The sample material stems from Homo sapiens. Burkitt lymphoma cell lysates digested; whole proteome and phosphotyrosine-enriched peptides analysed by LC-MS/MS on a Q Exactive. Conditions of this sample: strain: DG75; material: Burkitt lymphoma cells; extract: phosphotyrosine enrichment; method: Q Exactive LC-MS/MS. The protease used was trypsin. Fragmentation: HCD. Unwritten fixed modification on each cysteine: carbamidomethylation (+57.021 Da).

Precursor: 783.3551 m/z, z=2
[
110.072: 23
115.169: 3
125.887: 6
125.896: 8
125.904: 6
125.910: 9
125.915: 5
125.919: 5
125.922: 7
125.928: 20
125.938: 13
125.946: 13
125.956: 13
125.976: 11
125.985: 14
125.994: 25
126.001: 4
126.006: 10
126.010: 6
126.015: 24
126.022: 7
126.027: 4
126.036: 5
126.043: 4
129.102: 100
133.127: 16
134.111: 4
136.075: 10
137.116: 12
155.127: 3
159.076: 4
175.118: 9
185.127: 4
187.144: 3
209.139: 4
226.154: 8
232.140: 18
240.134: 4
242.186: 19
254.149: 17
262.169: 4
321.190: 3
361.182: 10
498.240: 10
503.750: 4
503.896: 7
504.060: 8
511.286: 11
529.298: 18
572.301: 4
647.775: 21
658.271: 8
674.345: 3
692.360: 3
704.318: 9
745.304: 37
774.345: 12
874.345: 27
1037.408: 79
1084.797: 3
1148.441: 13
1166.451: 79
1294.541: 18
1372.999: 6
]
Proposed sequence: GTLKEYESCHEGR (99%)
Molecular formula: C64H100N20O24S; Theoretical neutral mass: 1564.6940 Da; Precursor mass error: +1.0 ppm; Share of listed intensity explained: 52%; Cleavages seen: 11 of 12; From protein: TNF receptor-associated factor 2 (TRAF2, Q12933); Residues: 116-128; Residues the ladder does not order: G1-T2
Peak assignments:
[
110.072: 23 <immonium H>
115.169: 3 <n/a>
125.887: 6 <n/a>
125.896: 8 <n/a>
125.904: 6 <n/a>
125.910: 9 <n/a>
125.915: 5 <n/a>
125.919: 5 <n/a>
125.922: 7 <n/a>
125.928: 20 <n/a>
125.938: 13 <n/a>
125.946: 13 <n/a>
125.956: 13 <n/a>
125.976: 11 <n/a>
125.985: 14 <n/a>
125.994: 25 <n/a>
126.001: 4 <n/a>
126.006: 10 <n/a>
126.010: 6 <n/a>
126.015: 24 <n/a>
126.022: 7 <n/a>
126.027: 4 <n/a>
126.036: 5 <n/a>
126.043: 4 <n/a>
129.102: 100 <n/a>
133.127: 16 <n/a>
134.111: 4 <n/a>
136.075: 10 <immonium Y>
137.116: 12 <n/a>
155.127: 3 <n/a>
159.076: 4 <b2>
175.118: 9 <y1>
185.127: 4 <n/a>
187.144: 3 <n/a>
209.139: 4 <n/a>
226.154: 8 <n/a>
232.140: 18 <y2>
240.134: 4 <n/a>
242.186: 19 <int(LK)>
254.149: 17 <b3-H2O>
262.169: 4 <n/a>
321.190: 3 <n/a>
361.182: 10 <y3>
498.240: 10 <y4>
503.750: 4 <n/a>
503.896: 7 <n/a>
504.060: 8 <n/a>
511.286: 11 <b5-H2O>
529.298: 18 <b5>
572.301: 4 <n/a>
647.775: 21 <y10^2+>
658.271: 8 <y5>
674.345: 3 <b6-H2O>
692.360: 3 <b6>
704.318: 9 <y11^2+>
745.304: 37 <y6>
774.345: 12 <parent-H2O^2+>
874.345: 27 <y7>
1037.408: 79 <y8>
1084.797: 3 <n/a>
1148.441: 13 <y9-H2O>
1166.451: 79 <y9>
1294.541: 18 <y10>
1372.999: 6 <n/a>
]